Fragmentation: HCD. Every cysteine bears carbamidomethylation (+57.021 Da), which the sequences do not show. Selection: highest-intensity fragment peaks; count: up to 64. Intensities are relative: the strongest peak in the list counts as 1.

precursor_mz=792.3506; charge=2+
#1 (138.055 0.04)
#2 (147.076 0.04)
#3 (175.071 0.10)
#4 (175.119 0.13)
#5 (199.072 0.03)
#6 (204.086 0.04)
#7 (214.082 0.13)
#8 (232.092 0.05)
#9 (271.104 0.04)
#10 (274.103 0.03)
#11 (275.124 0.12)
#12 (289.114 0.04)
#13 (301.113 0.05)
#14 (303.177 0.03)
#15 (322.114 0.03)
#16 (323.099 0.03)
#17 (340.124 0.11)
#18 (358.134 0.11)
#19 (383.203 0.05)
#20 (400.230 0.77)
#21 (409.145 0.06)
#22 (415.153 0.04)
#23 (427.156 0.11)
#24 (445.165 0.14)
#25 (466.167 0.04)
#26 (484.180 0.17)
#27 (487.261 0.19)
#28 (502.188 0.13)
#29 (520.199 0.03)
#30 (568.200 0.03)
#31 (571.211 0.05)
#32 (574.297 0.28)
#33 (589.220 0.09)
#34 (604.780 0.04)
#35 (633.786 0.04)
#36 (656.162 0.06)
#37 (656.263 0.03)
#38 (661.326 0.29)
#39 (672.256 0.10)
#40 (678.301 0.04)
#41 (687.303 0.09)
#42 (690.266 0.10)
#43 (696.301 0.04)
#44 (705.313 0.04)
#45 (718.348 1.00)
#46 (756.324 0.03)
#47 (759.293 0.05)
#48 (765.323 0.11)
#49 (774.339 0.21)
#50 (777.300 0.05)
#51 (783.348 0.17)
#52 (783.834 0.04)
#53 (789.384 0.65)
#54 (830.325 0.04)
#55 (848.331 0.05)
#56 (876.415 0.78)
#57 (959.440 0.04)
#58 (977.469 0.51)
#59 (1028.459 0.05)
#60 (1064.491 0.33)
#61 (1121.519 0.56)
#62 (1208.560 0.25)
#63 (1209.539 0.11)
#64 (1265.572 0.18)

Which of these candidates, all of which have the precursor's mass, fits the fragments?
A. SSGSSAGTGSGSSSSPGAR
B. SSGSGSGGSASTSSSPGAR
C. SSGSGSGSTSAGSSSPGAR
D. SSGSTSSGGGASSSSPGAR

SSGSGSGSTSAGSSSPGAR, listed as C. In terms of matched b and y ions, the counts are 10 for A, 15 for B, 19 for C and 11 for D.

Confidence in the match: 99%
Fragment assignments:
147.076  a(2)
175.071  b(2)
175.119  y(1)
214.082  b(3)-H2O
232.092  b(3)
289.114  int(SGSG)
301.113  b(4)-H2O
303.177  y(3)
358.134  b(5)-H2O
383.203  y(4)-NH3
400.230  y(4)
445.165  b(6)-H2O
487.261  y(5)
502.188  b(7)-H2O
520.199  b(7)
574.297  y(6)
589.220  b(8)-H2O
604.780  y(14)++
661.326  y(7)
690.266  b(9)-H2O
705.313  y(17)++
718.348  y(8)
777.300  b(10)-H2O
783.348  precursor-H2O++
783.834  precursor-NH3++
789.384  y(9)
848.331  b(11)-H2O
876.415  y(10)
977.469  y(11)
1064.491  y(12)
1121.519  y(13)
1208.560  y(14)
1265.572  y(15)